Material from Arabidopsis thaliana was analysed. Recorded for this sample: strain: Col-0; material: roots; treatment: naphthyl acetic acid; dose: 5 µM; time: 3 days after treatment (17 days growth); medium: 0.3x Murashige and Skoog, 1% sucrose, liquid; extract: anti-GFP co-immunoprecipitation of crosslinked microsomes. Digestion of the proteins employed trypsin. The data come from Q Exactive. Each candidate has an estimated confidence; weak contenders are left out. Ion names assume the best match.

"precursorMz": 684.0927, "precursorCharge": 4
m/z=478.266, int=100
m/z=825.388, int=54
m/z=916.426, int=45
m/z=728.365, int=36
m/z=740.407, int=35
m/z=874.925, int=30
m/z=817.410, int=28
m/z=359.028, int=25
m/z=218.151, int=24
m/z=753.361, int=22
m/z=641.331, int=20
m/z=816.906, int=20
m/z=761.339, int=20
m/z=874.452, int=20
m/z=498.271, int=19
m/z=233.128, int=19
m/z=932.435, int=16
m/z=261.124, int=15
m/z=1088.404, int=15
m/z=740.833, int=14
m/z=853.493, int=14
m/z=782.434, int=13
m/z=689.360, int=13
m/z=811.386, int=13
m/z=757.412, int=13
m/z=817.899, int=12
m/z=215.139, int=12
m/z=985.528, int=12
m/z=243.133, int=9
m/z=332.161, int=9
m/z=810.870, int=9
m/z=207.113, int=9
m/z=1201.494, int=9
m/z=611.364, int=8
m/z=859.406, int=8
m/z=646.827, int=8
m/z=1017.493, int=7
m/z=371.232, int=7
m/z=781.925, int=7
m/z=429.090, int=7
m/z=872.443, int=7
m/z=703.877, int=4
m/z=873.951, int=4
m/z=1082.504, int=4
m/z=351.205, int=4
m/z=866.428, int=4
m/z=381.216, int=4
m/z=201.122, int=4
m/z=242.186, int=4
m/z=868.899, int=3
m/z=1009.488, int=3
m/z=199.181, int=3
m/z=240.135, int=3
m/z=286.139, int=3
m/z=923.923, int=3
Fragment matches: none made
Suggested sequence: no reliable match